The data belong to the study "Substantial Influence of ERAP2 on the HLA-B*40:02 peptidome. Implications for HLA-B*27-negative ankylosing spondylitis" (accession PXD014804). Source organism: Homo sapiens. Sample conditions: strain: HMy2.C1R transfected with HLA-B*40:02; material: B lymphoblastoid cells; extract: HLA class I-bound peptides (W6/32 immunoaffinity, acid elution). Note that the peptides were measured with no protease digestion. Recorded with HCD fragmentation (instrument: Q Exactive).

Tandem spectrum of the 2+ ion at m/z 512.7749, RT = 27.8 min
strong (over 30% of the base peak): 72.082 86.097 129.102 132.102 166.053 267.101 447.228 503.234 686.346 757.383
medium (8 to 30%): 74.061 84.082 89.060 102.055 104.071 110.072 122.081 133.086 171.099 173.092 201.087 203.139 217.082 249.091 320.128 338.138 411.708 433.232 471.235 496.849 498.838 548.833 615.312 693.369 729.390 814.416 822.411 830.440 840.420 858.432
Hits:
#1 AEKHQVEAL | 80%
#2 QHKAEVEAI | 15%
More than one sequence is compatible with the scan.
Ions assigned (top candidate):
m/z 86.097: L/I immonium
m/z 72.082: V immonium
m/z 132.102: y1
m/z 447.228: b8++
m/z 203.139: y2
m/z 201.087: b2
m/z 173.092: a2
m/z 84.082: K-NH3 immonium
m/z 102.055: E immonium
m/z 822.411: b7
m/z 110.072: H immonium
m/z 693.369: b6
m/z 411.708: b7++